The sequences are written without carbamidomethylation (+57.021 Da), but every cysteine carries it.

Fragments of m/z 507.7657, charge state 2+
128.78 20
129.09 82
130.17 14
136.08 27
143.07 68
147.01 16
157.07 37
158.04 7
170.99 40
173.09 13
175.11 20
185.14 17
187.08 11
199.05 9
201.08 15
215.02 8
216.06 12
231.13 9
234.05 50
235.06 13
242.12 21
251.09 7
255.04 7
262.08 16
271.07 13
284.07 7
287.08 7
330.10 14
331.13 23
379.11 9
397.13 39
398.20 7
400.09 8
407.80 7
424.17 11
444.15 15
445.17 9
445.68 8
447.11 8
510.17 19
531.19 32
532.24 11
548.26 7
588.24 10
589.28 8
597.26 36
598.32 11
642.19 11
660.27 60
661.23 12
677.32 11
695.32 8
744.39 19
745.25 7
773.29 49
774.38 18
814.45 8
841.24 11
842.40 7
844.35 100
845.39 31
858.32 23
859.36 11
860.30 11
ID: GVNFSIYSK
Conf.: 99%
Error: -1.3 ppm
Intensity explained: 34%
Bonds covered: 7 of 8
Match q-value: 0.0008
From protein: Glycogen debranching enzyme GlgX (Tery_1895, Q114C4)
Protein's organism: Trichodesmium erythraeum
Observed mass: 1013.517 Da
Ions assigned: [(129.09, "a2 or y1-H2O"), (234.05, "y2"), (397.13, "y3"), (157.07, "b2"), (597.26, "y5"), (136.08, "imm. Y"), (858.32, "y7"), (510.17, "y4"), (744.39, "y6"), (147.01, "y1"), (271.07, "b3"), (216.06, "y2-H2O"), (598.32, "y5 M+1"), (859.36, "y7 M+1"), (379.11, "y3-H2O"), (400.09, "b4-H2O"), (398.20, "y3 M+1"), (745.25, "y6 M+1")]

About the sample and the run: Sample source (organism): Trichodesmium erythraeum IMS101. Conditions of this sample: strain: IMS101. Peptides were produced with trypsin as the protease. Instrument: Orbitrap Fusion. The fragment scans are low resolution (about ±0.5 m/z).